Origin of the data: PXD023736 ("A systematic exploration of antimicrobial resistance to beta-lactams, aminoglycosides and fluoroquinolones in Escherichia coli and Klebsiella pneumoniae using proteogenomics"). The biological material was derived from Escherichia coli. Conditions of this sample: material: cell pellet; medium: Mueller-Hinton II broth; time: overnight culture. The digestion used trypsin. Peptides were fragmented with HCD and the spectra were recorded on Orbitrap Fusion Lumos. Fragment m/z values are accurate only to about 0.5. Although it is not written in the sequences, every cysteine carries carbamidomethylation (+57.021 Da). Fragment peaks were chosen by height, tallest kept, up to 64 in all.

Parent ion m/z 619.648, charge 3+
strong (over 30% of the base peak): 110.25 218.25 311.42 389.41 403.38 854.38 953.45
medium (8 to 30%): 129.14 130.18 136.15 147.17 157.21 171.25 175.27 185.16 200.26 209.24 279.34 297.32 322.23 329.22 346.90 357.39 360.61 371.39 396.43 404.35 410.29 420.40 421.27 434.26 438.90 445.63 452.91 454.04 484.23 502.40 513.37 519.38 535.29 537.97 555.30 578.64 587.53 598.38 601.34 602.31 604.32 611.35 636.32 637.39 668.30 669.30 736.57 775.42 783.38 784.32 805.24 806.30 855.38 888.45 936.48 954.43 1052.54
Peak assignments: 147.17 y1; 218.25 y2; 434.26 y4; 535.29 y5; 636.32 y6; 783.38 y7; 854.38 y8; 953.45 y9; 1052.54 y10; 185.16 b2; 322.23 b3; 668.30 b7; 403.38 b8²⁺; 452.91 b9²⁺; 502.40 b10²⁺; 537.97 b11²⁺; 611.35 b12²⁺; 129.14 y1-H2O; 329.22 y3-H2O; 936.48 y9-NH3; 157.21 a2; 110.25 Imm-H; 637.39 y6+i; 669.30 b7+i; 784.32 y7+i; 855.38 y8+i; 954.43 y9+i
Possible identities:
* LAHAM(ox)GAHVVAFTTSEAK - high
PTMs: oxidation on M5 | Molecular formula: C81H129N23O25S | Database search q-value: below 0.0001 | Protein: Aldehyde reductase YahK (yahK, P75691) | Location: 193-210 | Species: Escherichia coli | Precursor neutral mass: 1855.922 Da